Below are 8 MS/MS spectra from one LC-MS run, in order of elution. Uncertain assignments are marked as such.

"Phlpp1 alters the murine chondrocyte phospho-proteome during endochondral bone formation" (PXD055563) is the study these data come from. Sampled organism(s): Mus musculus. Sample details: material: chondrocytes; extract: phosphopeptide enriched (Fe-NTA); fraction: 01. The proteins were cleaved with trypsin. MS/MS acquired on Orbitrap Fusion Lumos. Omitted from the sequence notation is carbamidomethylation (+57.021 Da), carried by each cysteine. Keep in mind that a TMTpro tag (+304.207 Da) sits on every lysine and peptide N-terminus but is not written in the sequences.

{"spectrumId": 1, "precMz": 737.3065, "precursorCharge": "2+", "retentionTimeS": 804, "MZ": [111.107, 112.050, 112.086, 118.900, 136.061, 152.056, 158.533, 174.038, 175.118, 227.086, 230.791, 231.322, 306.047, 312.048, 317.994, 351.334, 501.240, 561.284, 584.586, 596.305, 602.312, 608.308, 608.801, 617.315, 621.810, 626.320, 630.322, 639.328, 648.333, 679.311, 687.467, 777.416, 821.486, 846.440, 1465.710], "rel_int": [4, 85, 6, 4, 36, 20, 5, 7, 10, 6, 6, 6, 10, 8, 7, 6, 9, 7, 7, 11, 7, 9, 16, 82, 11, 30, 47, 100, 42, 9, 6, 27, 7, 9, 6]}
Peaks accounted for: 175.118: y(1); 777.416: b(4); 846.440: b(5)-H3PO4; 112.086: immonium R-NH3
Putative peptide: NRSDS[Phospho]S[Phospho]TSR - less likely, 35% / NRSDS[Phospho]STS[Phospho]R - less likely, 25% / NRSDS[Phospho]ST[Phospho]SR - less likely, 15% / NRSDSS[Phospho]TS[Phospho]R - less likely, 5%

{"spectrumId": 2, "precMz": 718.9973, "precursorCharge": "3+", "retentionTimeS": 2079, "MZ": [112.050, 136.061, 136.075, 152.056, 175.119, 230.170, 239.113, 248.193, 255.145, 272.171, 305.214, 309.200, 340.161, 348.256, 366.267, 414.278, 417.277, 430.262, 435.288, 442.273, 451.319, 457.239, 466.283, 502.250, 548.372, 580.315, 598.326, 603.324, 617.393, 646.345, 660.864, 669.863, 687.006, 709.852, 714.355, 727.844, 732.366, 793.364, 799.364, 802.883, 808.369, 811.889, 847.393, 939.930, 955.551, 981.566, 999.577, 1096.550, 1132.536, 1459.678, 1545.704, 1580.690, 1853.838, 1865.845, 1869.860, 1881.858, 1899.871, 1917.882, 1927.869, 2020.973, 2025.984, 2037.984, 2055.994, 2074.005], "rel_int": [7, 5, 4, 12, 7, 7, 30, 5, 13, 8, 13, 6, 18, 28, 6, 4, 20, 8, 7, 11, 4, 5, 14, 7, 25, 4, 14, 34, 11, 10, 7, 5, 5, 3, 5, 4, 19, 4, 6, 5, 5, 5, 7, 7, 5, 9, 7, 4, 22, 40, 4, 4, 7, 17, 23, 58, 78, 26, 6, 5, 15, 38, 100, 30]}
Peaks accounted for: 175.119: y(1); 272.171: y(2); 603.324: y(5); 732.366: y(6); 847.393: y(7); 502.250: y(8)^2; 1132.536: y(9); 1459.678: y(12); 442.273: b(1); 255.145: y(2)-NH3; 714.355: y(6)-H2O; 808.369: y(14)-H3PO4^2; 598.326: b(3)-H3PO4; 727.844: b(10)-H3PO4^2; 811.889: b(12)-H3PO4^2; 414.278: a(1); 136.075: immonium Y; 305.214: whole tag
Putative peptide: HSS[Phospho]PTEERDEPAYPR - highly likely, 90% / HS[Phospho]SPTEERDEPAYPR - less likely, 5%
Residues the ladder does not order: S2-S3, P4-E6, P11-Y13

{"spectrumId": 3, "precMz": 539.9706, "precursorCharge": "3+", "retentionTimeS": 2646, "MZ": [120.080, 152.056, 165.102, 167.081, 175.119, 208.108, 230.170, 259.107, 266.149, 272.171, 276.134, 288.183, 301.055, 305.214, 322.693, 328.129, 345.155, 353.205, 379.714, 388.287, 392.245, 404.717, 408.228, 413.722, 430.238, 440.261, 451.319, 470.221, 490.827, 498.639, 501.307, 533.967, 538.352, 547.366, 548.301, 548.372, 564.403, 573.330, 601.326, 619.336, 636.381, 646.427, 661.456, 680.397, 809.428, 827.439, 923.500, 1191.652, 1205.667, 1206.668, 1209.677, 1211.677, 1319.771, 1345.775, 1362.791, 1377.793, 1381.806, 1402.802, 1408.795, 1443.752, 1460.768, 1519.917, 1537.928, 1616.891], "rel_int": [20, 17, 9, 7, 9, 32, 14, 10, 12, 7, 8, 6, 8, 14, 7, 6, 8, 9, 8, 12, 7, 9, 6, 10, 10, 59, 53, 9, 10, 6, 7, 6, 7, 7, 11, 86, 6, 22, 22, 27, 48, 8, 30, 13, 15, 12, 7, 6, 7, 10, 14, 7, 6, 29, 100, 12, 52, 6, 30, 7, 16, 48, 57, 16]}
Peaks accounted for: 451.319: y(1); 564.403: y(2); 661.456: y(3); 288.183: b(2)^2; 322.693: b(3)-H3PO4^2; 379.714: b(4)-H3PO4^2; 430.238: b(5)-H3PO4^2; 470.221: b(5)-H2O^2; 547.366: a(2); 533.967: p-H2O^3; 305.214: whole tag
Putative peptide: NRS[Phospho]NTPIK - highly likely, 85% / NRSNT[Phospho]PIK - less likely, 5%
Residues the ladder does not order: N1-R2, S3-T5

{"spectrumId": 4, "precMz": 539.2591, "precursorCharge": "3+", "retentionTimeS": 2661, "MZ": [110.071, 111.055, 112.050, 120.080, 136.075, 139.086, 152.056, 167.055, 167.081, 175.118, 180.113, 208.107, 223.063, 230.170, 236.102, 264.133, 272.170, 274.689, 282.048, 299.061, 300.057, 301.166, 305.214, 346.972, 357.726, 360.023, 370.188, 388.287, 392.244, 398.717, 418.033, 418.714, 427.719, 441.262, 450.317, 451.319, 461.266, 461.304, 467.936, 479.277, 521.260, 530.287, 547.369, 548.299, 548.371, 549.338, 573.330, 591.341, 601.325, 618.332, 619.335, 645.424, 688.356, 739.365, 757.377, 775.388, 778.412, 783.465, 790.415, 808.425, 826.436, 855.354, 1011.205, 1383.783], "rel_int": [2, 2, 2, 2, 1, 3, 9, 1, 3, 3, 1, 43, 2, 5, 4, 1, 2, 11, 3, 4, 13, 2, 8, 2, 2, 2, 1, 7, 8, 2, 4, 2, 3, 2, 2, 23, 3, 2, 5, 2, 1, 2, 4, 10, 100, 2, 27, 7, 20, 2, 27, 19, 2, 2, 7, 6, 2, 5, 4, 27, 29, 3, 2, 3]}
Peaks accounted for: 451.319: y(1); 548.371: y(2); 274.689: y(2)^2; 645.424: y(3); 392.244: b(1); 479.277: b(2); 357.726: y(4)-H3PO4^2; 461.266: b(2)-H2O; 548.299: b(3)-H3PO4; 619.335: b(4)-H3PO4; 305.214: whole tag
Putative peptide: SSS[Phospho]ASS[Phospho]PPK - more likely than not, 70% / SSSAS[Phospho]S[Phospho]PPK - less likely, 20%

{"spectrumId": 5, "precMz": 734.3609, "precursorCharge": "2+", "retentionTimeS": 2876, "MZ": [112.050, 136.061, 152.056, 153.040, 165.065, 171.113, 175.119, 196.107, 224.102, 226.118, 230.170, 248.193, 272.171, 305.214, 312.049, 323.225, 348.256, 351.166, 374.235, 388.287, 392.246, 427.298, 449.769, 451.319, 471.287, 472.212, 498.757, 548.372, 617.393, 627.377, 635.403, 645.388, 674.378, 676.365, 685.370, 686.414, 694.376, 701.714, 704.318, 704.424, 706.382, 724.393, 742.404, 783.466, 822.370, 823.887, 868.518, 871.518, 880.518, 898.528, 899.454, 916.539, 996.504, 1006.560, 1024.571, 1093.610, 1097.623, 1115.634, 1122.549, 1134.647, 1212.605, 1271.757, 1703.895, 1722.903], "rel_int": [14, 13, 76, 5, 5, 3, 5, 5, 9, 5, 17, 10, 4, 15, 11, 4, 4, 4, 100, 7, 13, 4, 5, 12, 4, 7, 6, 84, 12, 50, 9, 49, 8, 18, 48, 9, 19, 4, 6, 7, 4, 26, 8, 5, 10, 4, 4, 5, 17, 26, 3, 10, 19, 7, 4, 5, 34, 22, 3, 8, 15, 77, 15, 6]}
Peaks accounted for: 451.319: y(1); 548.372: y(2); 635.403: y(3); 899.454: y(5); 996.504: y(6); 498.757: y(6)^2; 472.212: b(1); 617.393: y(3)-H2O; 704.424: y(4)-H3PO4; 898.528: y(6)-H3PO4; 449.769: y(6)-H3PO4^2; 471.287: b(2)-H3PO4; 822.370: b(5)-H3PO4; 685.370: p-H3PO4^2; 305.214: whole tag
Putative peptide: S[Phospho]PPS[Phospho]SPK - about even, 60% / S[Phospho]PPSS[Phospho]PK - about even, 40%

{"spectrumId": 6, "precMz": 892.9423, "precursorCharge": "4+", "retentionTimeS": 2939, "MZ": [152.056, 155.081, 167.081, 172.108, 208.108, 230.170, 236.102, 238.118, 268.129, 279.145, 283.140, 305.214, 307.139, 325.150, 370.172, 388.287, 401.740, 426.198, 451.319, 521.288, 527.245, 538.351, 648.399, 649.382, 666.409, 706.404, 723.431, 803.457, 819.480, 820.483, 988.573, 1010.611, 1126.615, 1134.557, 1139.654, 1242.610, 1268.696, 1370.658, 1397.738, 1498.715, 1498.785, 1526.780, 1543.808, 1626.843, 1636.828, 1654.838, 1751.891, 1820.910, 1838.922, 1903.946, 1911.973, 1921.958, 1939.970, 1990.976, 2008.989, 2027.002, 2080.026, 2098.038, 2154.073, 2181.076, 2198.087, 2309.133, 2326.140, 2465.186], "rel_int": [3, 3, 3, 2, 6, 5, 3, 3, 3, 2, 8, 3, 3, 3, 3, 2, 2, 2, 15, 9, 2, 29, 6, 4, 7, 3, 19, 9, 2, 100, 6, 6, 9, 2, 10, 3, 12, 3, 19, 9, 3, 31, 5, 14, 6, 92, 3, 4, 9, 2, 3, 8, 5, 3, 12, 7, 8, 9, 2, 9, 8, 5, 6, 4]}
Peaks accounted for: 451.319: y(1); 538.351: y(2); 666.409: y(3); 723.431: y(4); 820.483: y(5); 988.573: y(7); 1242.610: y(9); 1370.658: y(10); 521.288: b(2); 1010.611: b(4); 1139.654: b(5); 1268.696: b(6); 1397.738: b(7); 1526.780: b(8); 1654.838: b(9); 1751.891: b(10); 1838.922: b(11); 1939.970: b(12); 2027.002: b(13); 2098.038: b(14); 648.399: y(3)-H2O; 649.382: y(3)-NH3; 706.404: y(4)-NH3; 803.457: y(5)-NH3; 401.740: y(5)-H2O^2; 1636.828: b(9)-H2O; 1820.910: b(11)-H2O; 1921.958: b(12)-H2O; 2008.989: b(13)-H2O; 2080.026: b(14)-H2O; 2181.076: b(15)-H2O; 2309.133: b(16)-H2O; 1498.785: a(8); 1626.843: a(9); 1911.973: a(12); 155.081: internal-PG; 283.140: internal-PGQ; 370.172: internal-PGQS; 305.214: whole tag
Putative peptide: TDGKEEEEQPSTSATQSS[Phospho]PAPGQSK - more likely than not, 75% / TDGKEEEEQPSTSATQS[Phospho]SPAPGQSK - less likely, 15%

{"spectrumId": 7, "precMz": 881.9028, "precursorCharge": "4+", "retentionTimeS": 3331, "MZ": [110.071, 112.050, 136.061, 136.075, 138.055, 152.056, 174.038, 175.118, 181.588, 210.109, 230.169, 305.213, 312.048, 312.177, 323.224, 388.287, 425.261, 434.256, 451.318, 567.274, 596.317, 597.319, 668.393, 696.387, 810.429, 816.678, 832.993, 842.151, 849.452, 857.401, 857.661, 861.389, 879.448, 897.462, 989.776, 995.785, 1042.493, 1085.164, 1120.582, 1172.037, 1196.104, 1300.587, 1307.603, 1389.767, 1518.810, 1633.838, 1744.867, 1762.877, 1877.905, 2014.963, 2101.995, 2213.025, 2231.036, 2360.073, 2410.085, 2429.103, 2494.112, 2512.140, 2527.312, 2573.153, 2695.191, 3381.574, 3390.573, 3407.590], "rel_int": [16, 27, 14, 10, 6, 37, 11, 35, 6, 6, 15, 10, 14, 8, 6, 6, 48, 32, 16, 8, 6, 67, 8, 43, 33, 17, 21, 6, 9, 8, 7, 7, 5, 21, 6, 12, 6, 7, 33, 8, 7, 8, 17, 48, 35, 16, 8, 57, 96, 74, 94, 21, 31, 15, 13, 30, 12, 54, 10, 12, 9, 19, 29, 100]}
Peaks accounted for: 175.118: y(1); 312.177: y(2); 425.261: y(3); 1120.582: y(9); 1389.767: y(11); 1518.810: y(12); 1633.838: y(13); 1762.877: y(14); 1877.905: y(15); 2014.963: y(16); 2101.995: y(17); 2231.036: y(18); 2360.073: y(19); 434.256: b(1); 597.319: b(2); 696.387: b(3); 810.429: b(4); 897.462: b(5); 1744.867: y(14)-H2O; 1042.493: y(17)-H2O^2; 2213.025: y(18)-H2O; 1172.037: y(19)-NH3^2; 2429.103: y(20)-H3PO4; 879.448: b(5)-H2O; 668.393: a(3); 857.401: p-H3PO4^4; 110.071: immonium H; 136.075: immonium Y; 305.213: whole tag
Putative peptide: EYVNSTS[Phospho]EESHDEDEIRPVQQQDLHR - highly likely, 85% / EYVNST[Phospho]SEESHDEDEIRPVQQQDLHR - less likely, 10%
Residues the ladder does not order: T6-S7, I16-R17, P18-D23

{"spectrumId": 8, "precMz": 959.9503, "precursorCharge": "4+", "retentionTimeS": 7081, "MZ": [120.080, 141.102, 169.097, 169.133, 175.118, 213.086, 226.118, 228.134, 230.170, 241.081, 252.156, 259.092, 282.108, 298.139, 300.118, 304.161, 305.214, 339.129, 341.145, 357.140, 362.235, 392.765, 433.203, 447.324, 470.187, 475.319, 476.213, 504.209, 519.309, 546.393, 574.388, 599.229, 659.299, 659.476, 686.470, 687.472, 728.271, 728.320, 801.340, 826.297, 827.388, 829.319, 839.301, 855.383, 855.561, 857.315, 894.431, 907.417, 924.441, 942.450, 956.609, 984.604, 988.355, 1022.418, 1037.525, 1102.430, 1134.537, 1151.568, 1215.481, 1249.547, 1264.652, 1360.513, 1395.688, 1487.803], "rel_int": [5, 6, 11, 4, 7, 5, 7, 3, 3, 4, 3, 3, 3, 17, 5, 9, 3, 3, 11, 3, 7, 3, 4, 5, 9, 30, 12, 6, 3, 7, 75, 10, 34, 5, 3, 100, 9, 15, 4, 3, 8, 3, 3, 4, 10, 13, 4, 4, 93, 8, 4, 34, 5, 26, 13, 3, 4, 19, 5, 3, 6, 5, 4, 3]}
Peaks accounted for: 175.118: y(1); 304.161: y(2); 433.203: y(3); 659.299: y(5); 826.297: y(6); 1022.418: y(8); 1249.547: y(10); 362.235: b(1); 475.319: b(2); 574.388: b(3); 687.472: b(4); 855.561: b(6); 984.604: b(7); 1487.803: b(12); 728.320: y(6)-H3PO4; 827.388: y(7)-H3PO4; 924.441: y(8)-H3PO4; 1037.525: y(9)-H3PO4; 1151.568: y(10)-H3PO4; 1264.652: y(11)-H3PO4; 1395.688: y(12)-H3PO4; 447.324: a(2); 546.393: a(3); 659.476: a(4); 956.609: a(7); 141.102: internal-PA-CO; 169.097: internal-PA; 213.086: internal-PD; 226.118: internal-PQ; 228.134: internal-LN; 241.081: internal-EE-H2O; 259.092: internal-EE; 282.108: internal-PDS-H2O; 298.139: internal-PAE; 300.118: internal-PDS; 341.145: internal-PQD; 357.140: internal-PDSG; 470.187: internal-PQDE; 504.209: internal-PDSGF; 599.229: internal-PQDEE; 728.271: internal-PQDEEE; 120.080: immonium F; 305.214: whole tag
Putative peptide: GLVLPAEPDSGFPQDEEEEMLNLPVS[Phospho]PEEER - almost certain, 99%
Residues the ladder does not order: P5-A6, P8-F12, P13-L21, N22-L23, P24-V25, P27-E28